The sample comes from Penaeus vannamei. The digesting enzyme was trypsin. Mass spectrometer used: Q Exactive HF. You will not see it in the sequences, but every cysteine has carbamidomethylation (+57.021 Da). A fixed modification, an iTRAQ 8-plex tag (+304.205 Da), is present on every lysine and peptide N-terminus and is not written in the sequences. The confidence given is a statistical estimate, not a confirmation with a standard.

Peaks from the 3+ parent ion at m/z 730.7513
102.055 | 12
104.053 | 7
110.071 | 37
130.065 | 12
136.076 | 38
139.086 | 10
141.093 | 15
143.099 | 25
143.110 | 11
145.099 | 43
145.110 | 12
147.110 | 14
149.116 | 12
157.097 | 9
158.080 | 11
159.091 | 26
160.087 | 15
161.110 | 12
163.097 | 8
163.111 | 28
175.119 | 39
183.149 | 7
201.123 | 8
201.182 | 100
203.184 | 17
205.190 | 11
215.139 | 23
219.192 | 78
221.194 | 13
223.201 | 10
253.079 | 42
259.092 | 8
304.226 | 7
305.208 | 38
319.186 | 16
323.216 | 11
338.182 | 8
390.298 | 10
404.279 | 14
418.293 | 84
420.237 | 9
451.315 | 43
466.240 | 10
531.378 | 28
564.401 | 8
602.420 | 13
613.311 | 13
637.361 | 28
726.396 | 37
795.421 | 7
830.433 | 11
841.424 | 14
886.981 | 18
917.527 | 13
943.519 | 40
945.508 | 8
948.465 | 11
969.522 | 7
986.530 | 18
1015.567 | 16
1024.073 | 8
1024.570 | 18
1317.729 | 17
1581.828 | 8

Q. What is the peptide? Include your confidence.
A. LLAEADKDIFQYR
Reliability: 99%

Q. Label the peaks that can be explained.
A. imm(E) at 102.055; imm(Y) at 136.076; y1 at 175.119; y2 at 338.182; a1 at 390.298; b1 at 418.293; y3 at 466.240; b2 at 531.378; b3 at 602.420; y4 at 613.311; y7 2+ at 637.361; y5 at 726.396; y11 2+ at 830.433; y6 at 841.424; y12 2+ at 886.981; b6 at 917.527

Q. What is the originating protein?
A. ABC transporter domain-containing protein (C7M84_015474, A0A3R7Q247), residues 725 to 737; number of other genes with the same peptide: 1.

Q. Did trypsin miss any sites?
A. The chain stayed uncut after K7, which makes 1.